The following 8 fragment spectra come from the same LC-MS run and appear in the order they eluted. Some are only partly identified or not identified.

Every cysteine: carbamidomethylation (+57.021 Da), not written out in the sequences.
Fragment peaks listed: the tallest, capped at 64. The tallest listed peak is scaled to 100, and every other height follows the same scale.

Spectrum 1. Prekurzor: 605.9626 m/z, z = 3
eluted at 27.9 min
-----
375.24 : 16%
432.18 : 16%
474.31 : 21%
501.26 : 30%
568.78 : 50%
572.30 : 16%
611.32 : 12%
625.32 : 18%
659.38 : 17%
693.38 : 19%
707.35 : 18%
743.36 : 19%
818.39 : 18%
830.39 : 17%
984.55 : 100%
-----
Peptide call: EDGEASDKPLDNAVLSR
Est. probability: 0.90
Not ruled out: n/a
Fragment ions:
-----
375.24 : 16% [y3]
432.18 : 16% [?]
474.31 : 21% [y4]
501.26 : 30% [?]
568.78 : 50% [?]
572.30 : 16% [?]
611.32 : 12% [?]
625.32 : 18% [?]
659.38 : 17% [y6]
693.38 : 19% [y13++]
707.35 : 18% [?]
743.36 : 19% [?]
818.39 : 18% [?]
830.39 : 17% [?]
984.55 : 100% [y9]
-----

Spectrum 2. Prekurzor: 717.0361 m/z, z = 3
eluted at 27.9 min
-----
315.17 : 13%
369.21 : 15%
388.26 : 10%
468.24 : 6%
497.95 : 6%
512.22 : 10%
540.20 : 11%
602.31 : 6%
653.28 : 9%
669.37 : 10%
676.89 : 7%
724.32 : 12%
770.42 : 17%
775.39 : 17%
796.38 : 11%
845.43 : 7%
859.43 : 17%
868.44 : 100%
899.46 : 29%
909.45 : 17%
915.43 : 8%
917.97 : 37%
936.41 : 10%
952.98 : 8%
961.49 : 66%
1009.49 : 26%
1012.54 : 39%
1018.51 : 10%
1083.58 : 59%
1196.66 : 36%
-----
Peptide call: LNSVGEESHLAIETSGHGALK
Est. probability: 0.99
Not ruled out: n/a
Fragment ions:
-----
315.17 : 13% [b3]
369.21 : 15% [?]
388.26 : 10% [y4]
468.24 : 6% [?]
497.95 : 6% [?]
512.22 : 10% [?]
540.20 : 11% [?]
602.31 : 6% [?]
653.28 : 9% [?]
669.37 : 10% [y7]
676.89 : 7% [?]
724.32 : 12% [?]
770.42 : 17% [y8]
775.39 : 17% [y15++]
796.38 : 11% [?]
845.43 : 7% [?]
859.43 : 17% [y17-H2O++]
868.44 : 100% [y17++]
899.46 : 29% [y9]
909.45 : 17% [y18-NH3++]
915.43 : 8% [?]
917.97 : 37% [y18++]
936.41 : 10% [b9-NH3]
952.98 : 8% [y19-NH3++]
961.49 : 66% [y19++]
1009.49 : 26% [y20-H2O++]
1012.54 : 39% [y10]
1018.51 : 10% [y20++]
1083.58 : 59% [y11]
1196.66 : 36% [y12]
-----

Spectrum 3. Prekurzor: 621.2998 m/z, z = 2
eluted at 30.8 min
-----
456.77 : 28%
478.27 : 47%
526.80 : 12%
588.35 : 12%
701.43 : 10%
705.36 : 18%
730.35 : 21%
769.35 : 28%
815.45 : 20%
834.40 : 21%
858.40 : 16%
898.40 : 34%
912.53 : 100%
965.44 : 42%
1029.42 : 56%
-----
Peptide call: VLMEM[Oxidation]GSPFSK
Est. probability: 0.90
Not ruled out: n/a
Fragment ions:
-----
456.77 : 28% [?]
478.27 : 47% [y4]
526.80 : 12% [?]
588.35 : 12% [?]
701.43 : 10% [?]
705.36 : 18% [y7-CH4SO]
730.35 : 21% [?]
769.35 : 28% [y7]
815.45 : 20% [?]
834.40 : 21% [y8-CH4SO]
858.40 : 16% [?]
898.40 : 34% [y8]
912.53 : 100% [?]
965.44 : 42% [y9-CH4SO]
1029.42 : 56% [y9]
-----

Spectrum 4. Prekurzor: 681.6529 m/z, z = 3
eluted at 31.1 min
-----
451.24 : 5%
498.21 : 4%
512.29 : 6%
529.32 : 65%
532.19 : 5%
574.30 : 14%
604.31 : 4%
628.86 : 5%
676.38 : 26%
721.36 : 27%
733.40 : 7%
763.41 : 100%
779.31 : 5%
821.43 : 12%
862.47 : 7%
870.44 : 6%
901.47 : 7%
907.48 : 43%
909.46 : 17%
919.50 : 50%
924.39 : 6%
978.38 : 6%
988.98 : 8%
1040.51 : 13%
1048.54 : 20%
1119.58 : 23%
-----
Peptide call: TYNTNSDQAEGVSFPVASR
Est. probability: 0.90
Not ruled out: n/a
Fragment ions:
-----
451.24 : 5% [?]
498.21 : 4% [?]
512.29 : 6% [y5-NH3]
529.32 : 65% [y5]
532.19 : 5% [?]
574.30 : 14% [?]
604.31 : 4% [?]
628.86 : 5% [?]
676.38 : 26% [y6]
721.36 : 27% [?]
733.40 : 7% [?]
763.41 : 100% [y7]
779.31 : 5% [?]
821.43 : 12% [?]
862.47 : 7% [y8]
870.44 : 6% [?]
901.47 : 7% [y9-H2O]
907.48 : 43% [?]
909.46 : 17% [?]
919.50 : 50% [y9]
924.39 : 6% [b8]
978.38 : 6% [b9-NH3]
988.98 : 8% [?]
1040.51 : 13% [?]
1048.54 : 20% [y10]
1119.58 : 23% [y11]
-----

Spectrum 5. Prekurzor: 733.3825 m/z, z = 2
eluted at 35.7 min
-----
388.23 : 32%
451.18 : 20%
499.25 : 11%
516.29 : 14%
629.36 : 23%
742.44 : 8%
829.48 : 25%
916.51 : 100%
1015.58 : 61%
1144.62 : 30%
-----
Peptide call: SSFEVSSLLQGPSK
Est. probability: 0.99
Not ruled out: n/a
Fragment ions:
-----
388.23 : 32% [?]
451.18 : 20% [b4]
499.25 : 11% [y5-NH3]
516.29 : 14% [?]
629.36 : 23% [y6]
742.44 : 8% [y7]
829.48 : 25% [y8]
916.51 : 100% [y9]
1015.58 : 61% [y10]
1144.62 : 30% [y11]
-----

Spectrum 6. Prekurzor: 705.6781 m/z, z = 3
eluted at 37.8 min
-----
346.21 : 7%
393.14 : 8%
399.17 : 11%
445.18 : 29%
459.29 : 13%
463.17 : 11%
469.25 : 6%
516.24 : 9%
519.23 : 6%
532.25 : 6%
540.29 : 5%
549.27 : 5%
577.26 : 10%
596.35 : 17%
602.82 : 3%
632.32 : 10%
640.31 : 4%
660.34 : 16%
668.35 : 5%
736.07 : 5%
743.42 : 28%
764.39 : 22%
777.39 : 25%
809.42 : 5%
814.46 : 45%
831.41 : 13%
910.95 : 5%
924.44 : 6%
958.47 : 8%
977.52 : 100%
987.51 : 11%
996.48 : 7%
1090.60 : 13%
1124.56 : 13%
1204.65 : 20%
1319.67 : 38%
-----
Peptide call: EAFDVAYDNIYAFHLAQK
Est. probability: 0.99
Not ruled out: n/a
Fragment ions:
-----
346.21 : 7% [y3]
393.14 : 8% [internal-YDN]
399.17 : 11% [?]
445.18 : 29% [b4-H2O]
459.29 : 13% [y4]
463.17 : 11% [?]
469.25 : 6% [?]
516.24 : 9% [?]
519.23 : 6% [?]
532.25 : 6% [?]
540.29 : 5% [?]
549.27 : 5% [?]
577.26 : 10% [?]
596.35 : 17% [y5]
602.82 : 3% [?]
632.32 : 10% [?]
640.31 : 4% [?]
660.34 : 16% [y11++]
668.35 : 5% [?]
736.07 : 5% [?]
743.42 : 28% [y6]
764.39 : 22% [?]
777.39 : 25% [y13++]
809.42 : 5% [?]
814.46 : 45% [y7]
831.41 : 13% [?]
910.95 : 5% [?]
924.44 : 6% [?]
958.47 : 8% [?]
977.52 : 100% [y8]
987.51 : 11% [?]
996.48 : 7% [?]
1090.60 : 13% [y9]
1124.56 : 13% [?]
1204.65 : 20% [y10]
1319.67 : 38% [y11]
-----

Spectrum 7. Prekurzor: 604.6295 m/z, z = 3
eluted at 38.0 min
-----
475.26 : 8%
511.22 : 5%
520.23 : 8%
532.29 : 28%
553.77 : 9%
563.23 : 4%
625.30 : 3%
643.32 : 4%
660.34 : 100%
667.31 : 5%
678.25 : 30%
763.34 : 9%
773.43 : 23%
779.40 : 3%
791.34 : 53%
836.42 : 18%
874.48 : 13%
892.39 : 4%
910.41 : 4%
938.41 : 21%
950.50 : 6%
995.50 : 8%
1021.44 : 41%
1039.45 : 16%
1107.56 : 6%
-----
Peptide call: HYDFDLFTIGAGSGGVR
Est. probability: 0.99
Not ruled out: n/a
Fragment ions:
-----
475.26 : 8% [y5]
511.22 : 5% [b8-H2O++]
520.23 : 8% [b8++]
532.29 : 28% [y6]
553.77 : 9% [?]
563.23 : 4% [b4]
625.30 : 3% [?]
643.32 : 4% [y8-NH3]
660.34 : 100% [y8]
667.31 : 5% [?]
678.25 : 30% [b5]
763.34 : 9% [a6]
773.43 : 23% [y9]
779.40 : 3% [?]
791.34 : 53% [b6]
836.42 : 18% [?]
874.48 : 13% [y10]
892.39 : 4% [?]
910.41 : 4% [a7]
938.41 : 21% [b7]
950.50 : 6% [?]
995.50 : 8% [?]
1021.44 : 41% [b8-H2O]
1039.45 : 16% [b8]
1107.56 : 6% [?]
-----

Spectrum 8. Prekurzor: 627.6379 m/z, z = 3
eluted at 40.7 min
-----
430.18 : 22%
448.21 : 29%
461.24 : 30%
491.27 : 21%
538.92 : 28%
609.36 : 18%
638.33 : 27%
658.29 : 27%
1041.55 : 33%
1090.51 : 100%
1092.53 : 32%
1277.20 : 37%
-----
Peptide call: SSMAAVEIGGGPWFGTWK
Est. probability: 0.60
Not ruled out: n/a
Fragment ions:
-----
430.18 : 22% [b5-H2O]
448.21 : 29% [?]
461.24 : 30% [y7++]
491.27 : 21% [y4]
538.92 : 28% [?]
609.36 : 18% [?]
638.33 : 27% [y5]
658.29 : 27% [b7-H2O]
1041.55 : 33% [?]
1090.51 : 100% [?]
1092.53 : 32% [y10]
1277.20 : 37% [?]
-----

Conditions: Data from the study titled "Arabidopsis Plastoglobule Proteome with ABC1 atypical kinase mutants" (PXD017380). The specimen is from Arabidopsis thaliana. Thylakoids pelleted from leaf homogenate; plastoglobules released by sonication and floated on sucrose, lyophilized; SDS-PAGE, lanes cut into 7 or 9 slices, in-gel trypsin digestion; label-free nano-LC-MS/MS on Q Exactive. The sample: strain: Col-0; time: 2.5 weeks growth; medium: soil, 16 hour photoperiod. The proteins had been digested by trypsin. Acquisition instrument: Q Exactive.